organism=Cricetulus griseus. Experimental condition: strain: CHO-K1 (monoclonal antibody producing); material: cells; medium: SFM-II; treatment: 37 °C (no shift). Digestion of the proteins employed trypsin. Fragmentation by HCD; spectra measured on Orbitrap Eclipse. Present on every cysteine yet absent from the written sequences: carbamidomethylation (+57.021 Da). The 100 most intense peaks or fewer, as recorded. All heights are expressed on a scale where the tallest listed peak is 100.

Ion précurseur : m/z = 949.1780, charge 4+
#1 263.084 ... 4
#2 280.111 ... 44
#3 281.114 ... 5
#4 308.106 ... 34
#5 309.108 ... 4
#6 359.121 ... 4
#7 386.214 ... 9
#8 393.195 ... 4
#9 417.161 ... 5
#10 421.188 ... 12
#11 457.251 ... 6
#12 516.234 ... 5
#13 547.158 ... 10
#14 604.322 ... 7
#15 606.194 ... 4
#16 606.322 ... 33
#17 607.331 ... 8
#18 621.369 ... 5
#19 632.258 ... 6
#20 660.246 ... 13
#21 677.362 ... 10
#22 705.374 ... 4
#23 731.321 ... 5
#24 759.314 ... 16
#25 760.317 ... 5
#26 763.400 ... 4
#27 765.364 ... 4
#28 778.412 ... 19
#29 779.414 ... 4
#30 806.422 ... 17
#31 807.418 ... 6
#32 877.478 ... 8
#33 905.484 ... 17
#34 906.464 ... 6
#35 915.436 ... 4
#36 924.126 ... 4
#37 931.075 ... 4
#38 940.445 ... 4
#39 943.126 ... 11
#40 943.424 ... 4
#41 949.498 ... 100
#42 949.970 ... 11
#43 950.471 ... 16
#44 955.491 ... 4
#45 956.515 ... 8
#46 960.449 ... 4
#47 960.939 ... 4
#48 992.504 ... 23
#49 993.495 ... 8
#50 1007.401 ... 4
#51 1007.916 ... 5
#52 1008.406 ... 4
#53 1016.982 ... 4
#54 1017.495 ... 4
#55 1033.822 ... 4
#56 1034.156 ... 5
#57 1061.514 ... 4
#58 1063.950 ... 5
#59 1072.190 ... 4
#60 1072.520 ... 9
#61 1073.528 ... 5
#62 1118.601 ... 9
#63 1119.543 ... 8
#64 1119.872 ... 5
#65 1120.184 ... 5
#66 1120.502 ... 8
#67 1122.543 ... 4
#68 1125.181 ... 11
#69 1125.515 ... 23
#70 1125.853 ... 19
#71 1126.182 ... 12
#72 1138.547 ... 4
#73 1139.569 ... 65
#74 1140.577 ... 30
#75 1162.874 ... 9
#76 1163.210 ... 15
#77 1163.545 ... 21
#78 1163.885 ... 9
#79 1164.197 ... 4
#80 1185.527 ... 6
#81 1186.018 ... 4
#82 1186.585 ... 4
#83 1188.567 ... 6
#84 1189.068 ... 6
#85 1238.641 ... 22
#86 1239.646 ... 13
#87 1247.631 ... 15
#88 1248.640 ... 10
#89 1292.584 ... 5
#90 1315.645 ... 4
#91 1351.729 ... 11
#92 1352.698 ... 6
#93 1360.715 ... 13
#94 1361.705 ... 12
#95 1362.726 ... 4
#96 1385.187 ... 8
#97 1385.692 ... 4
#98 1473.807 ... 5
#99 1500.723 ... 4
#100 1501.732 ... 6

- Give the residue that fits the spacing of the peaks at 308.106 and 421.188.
  Here the gap is 113.082, a match for leucine or isoleucine (L/I) with its residue mass of 113.084.

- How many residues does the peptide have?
  32 residues in total.

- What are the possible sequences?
  CFICDSQDPYHEAFNPDSHLIENVVTTFAPNR (99%)

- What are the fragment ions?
  * 280.111 = a2
* 281.114 = a2 isotope
* 308.106 = b2
* 309.108 = b2 isotope
* 386.214 = y3
* 393.195 = a3
* 421.188 = b3
* 457.251 = y4
* 604.322 = y5
* 705.374 = y6
* 806.422 = y7
* 905.484 = y8
* 955.491 = y17++
* 1118.601 = y10
* 1125.181 = y29+++
* 1125.515 = y29+++ isotope
* 1125.853 = y29+++ 2nd isotope
* 1126.182 = y29+++ 3rd isotope
* 1162.874 = y30+++
* 1163.210 = y30+++ isotope
* 1163.545 = y30+++ 2nd isotope
* 1163.885 = y30+++ 3rd isotope
* 1247.631 = y11
* 1248.640 = y11 isotope
* 1360.715 = y12
* 1473.807 = y13

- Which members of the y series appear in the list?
  y3, y4, y5, y6, y7, y8, y10, y11, y12, y13, y17, y29 and y30.